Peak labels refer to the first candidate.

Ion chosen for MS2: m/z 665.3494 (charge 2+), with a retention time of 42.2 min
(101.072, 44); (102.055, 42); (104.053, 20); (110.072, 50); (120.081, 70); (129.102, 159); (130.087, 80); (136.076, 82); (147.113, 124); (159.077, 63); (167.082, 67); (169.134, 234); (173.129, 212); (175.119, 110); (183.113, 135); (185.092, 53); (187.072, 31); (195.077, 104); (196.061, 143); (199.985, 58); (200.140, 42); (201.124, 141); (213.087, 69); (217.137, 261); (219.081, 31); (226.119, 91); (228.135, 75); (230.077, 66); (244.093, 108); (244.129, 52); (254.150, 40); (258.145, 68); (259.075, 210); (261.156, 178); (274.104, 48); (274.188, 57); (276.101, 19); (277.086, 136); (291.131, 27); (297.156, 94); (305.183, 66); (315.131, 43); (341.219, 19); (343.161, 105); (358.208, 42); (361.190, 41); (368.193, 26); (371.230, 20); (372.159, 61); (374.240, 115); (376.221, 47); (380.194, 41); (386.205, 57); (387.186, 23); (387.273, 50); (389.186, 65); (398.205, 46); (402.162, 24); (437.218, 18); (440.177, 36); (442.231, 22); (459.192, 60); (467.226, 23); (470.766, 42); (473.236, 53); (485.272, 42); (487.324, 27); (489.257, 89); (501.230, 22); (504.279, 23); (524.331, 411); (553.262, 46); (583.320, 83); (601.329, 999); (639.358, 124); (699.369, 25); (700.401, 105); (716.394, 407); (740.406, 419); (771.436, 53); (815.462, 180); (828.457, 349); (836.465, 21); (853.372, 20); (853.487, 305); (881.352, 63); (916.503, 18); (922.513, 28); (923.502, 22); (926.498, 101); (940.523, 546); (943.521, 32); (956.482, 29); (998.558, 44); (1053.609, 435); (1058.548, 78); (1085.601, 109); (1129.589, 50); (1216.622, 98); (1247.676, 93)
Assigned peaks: 175.119 [y1 +R] | 274.188 [y2 +V] | 387.273 [y3 +L] | 524.331 [y4 +H] | 639.358 [y5 +D] | 740.406 [y6 +T] | 853.487 [y7 +L] | 940.523 [y8 +S] | 470.766 [y8++] | 1053.609 [y9 +L] | 277.086 [b2 +EM(ox)] | 836.465 [y7-NH3] | 922.513 [y8-H2O] | 923.502 [y8-NH3] | 213.087 [b2-CH4SO] | 259.075 [b2-H2O] | 372.159 [b3-H2O] | 459.192 [b4-H2O] | 102.055 [a1] | 467.226 [int(LTDH)] | 104.053 [imm(M)] | 110.072 [imm(H)]
Putative IDs:
  EM(ox)LSLTDHLVR	confident
Mods: oxidation on M2
Formula: C56H96N16O19S
Theoretical neutral mass: 1328.6758 Da
Precursor mass error: +6.3 ppm
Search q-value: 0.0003
Neutral mass: 1328.684 Da

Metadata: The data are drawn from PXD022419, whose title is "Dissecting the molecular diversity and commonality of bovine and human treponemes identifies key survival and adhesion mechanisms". Cleaved with trypsin. The peptides were measured on Q Exactive.